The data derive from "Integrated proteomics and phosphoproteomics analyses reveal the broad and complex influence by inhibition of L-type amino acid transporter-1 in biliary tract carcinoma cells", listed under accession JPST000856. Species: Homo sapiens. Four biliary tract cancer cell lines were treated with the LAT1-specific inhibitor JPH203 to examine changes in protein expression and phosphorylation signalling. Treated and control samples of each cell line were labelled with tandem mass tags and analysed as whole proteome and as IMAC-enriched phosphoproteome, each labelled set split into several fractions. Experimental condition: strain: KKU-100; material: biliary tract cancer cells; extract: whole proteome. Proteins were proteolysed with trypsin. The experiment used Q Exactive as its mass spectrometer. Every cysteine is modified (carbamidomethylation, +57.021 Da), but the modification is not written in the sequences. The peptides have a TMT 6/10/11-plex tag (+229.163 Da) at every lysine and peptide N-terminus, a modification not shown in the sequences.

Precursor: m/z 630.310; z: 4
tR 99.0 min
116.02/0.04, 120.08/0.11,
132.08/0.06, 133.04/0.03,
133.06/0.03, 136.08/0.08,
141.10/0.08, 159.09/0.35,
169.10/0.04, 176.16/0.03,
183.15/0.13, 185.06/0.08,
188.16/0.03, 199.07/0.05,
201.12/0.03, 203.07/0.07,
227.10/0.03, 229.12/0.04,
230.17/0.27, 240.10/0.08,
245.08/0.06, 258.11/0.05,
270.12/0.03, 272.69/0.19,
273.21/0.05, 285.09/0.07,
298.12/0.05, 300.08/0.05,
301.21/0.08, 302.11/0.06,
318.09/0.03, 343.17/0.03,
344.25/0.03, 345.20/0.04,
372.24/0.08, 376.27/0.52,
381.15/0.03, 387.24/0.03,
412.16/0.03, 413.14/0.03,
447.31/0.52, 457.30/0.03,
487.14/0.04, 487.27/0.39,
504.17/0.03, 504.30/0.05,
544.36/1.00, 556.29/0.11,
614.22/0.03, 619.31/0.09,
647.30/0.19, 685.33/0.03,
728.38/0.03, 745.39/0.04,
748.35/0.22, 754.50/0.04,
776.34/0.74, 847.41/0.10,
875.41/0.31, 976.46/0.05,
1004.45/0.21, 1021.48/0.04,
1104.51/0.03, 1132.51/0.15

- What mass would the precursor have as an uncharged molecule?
  From (m/z − 1.00728) × 4 we get 2517.211 Da.

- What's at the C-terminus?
  Lysine (K)

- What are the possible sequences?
  1. AADCEVEQWDSDEPIPAK: almost certain, 99%

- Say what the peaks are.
  133.04 [C(cam) immonium], 141.10 [PA-28 internal], 159.09 [W immonium], 169.10 [PA internal], 185.06 [DS-18 internal], 201.12 [EV-28 internal], 203.07 [DS internal], 227.10 [EP internal], 229.12 [EV internal], 230.17 [tag ion], 240.10 [EQ-18 internal], 245.08 [DE internal], 258.11 [EQ internal], 272.69 [y3^2+], 273.21 [a1], 300.08 [DSD-18 internal], 301.21 [b1], 302.11 [WD internal], 318.09 [DSD internal], 344.25 [a2], 372.24 [b2], 376.27 [y1], 447.31 [y2], 487.27 [b3], 504.17 [DCEV internal], 544.36 [y3], 619.31 [a4], 647.30 [b4], 748.35 [a5], 754.50 [y5], 776.34 [b5], 847.41 [a6], 875.41 [b6], 976.46 [a7], 1004.45 [b7], 1104.51 [a8], 1132.51 [b8]

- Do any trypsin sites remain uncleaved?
  Missed sites: 0.

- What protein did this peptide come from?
  Glyoxylate reductase/hydroxypyruvate reductase (GRHPR, Q9UBQ7), residues 26 to 43.

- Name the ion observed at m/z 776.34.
  At m/z 776.34 the ion is b5, which denotes the first 5 residues (AADCE), charge 1+.

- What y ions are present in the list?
  y1, y2, y3 and y5.